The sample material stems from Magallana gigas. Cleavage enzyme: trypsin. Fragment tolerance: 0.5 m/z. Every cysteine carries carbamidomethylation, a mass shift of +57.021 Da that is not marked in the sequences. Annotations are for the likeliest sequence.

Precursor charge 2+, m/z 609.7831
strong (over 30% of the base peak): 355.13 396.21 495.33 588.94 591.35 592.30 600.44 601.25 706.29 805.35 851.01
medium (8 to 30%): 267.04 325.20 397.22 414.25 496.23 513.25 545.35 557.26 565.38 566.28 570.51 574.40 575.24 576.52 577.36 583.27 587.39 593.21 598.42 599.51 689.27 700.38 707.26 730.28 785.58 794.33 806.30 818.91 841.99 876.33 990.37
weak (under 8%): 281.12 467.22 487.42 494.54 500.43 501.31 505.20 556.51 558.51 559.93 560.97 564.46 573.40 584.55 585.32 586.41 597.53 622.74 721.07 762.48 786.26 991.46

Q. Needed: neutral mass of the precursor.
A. By the relation M = (m/z − 1.00728) × 2, M is 1217.552 Da.

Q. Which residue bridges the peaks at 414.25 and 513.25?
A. Observed difference: 99.00. Matching residue: valine (V). Residue mass: 99.07.

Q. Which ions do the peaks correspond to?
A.
ion	m/z
y4	505.20
y5	592.30
y6	706.29
y7	805.35
y8	876.33
y9	990.37
y10^2+	545.35
b4	414.25
b5	513.25
y6-NH3	689.27
b3-H2O	325.20
b4-H2O	396.21
parent-H2O^2+	600.44
y5 13C	593.21
y6 13C	707.26
y7 13C	806.30
y9 13C	991.46

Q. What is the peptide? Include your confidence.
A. EVNAVNSENDK, 99%

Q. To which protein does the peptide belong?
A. Insulin-degrading enzyme (A0A8W8IQI0), residues 182 to 192 (not unique: other genes encoding it, 2).